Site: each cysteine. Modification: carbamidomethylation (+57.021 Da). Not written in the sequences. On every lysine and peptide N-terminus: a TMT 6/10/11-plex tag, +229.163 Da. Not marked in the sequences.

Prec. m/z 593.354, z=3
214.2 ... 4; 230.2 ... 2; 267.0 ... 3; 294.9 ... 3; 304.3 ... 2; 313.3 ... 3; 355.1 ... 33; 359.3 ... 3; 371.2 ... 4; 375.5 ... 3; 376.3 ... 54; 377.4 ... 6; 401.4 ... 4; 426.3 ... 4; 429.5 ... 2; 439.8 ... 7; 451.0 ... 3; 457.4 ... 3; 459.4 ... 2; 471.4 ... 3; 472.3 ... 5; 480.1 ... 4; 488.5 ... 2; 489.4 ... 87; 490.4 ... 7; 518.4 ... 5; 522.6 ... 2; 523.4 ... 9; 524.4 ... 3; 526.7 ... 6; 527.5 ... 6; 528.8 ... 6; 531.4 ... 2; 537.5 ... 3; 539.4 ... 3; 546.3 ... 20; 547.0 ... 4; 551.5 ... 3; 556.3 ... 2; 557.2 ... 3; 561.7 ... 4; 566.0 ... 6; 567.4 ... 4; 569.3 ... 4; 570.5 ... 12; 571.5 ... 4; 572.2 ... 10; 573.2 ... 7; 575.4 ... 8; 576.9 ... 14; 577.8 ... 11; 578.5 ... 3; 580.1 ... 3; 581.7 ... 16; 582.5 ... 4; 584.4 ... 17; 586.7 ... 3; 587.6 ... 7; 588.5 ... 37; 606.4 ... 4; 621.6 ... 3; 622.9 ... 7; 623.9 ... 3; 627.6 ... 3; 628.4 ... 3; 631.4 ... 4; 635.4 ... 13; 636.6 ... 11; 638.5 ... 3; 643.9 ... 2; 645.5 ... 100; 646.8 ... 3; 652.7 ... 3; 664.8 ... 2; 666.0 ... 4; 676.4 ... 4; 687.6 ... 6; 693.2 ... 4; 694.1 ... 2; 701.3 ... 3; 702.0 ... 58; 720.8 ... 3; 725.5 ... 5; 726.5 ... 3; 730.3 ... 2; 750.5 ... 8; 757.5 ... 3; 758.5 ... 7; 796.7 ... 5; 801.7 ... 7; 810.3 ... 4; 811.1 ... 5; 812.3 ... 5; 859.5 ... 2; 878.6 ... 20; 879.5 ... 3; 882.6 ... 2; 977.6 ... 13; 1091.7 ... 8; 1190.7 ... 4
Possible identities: {"EIYN[+0.9840]QVNVVLK": "good, 95%", "EIYNQ[+0.9840]VNVVLK": "speculative, 5%"}
These differ only in where the modification sits.
Mods: deamidation on N4
Formula: C76[13C]8H138N16[15N]2O23
Calculated mass: 1777.0391 Da
Share of listed intensity explained: 57%
From protein: CYFIP-related Rac1 interactor B (CYRIB, Q9NUQ9)
Position in protein: 34-44
Taxon: Homo sapiens
Order taken from the database: none
Explained peaks for the first candidate: 376.3 y1 | 588.5 y3 | 687.6 y4 | 401.4 y5^2 | 572.2 y8^2 | 359.3 b1 | 472.3 b2 | 635.4 b3 | 750.5 b4 | 878.6 b5 | 977.6 b6 | 1091.7 b7 | 546.3 b7^2 | 1190.7 b8 | 645.5 b9^2 | 702.0 b10^2 | 471.4 y2-H2O | 570.5 y3-H2O | 636.6 b9-H2O^2 | 489.4 y2 or b6^2 | 377.4 y1+i | 879.5 b5+i

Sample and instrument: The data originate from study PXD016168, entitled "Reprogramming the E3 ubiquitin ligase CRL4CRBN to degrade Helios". Organism: Homo sapiens. Recorded for this sample: run type: fraction series; strain: Jurkat; material: cells; health: T-cell acute lymphoblastic leukemia cell line; time: 4 hours; tmt channels: vehicle (DMSO) x3, ALV1 1 µM, ALV2 1 µM; fraction: 20. Digested with trypsin. For these measurements the instrument was Orbitrap Fusion Lumos and fragmentation was done by CID. Expect fragment mass errors of up to 0.5 m/z.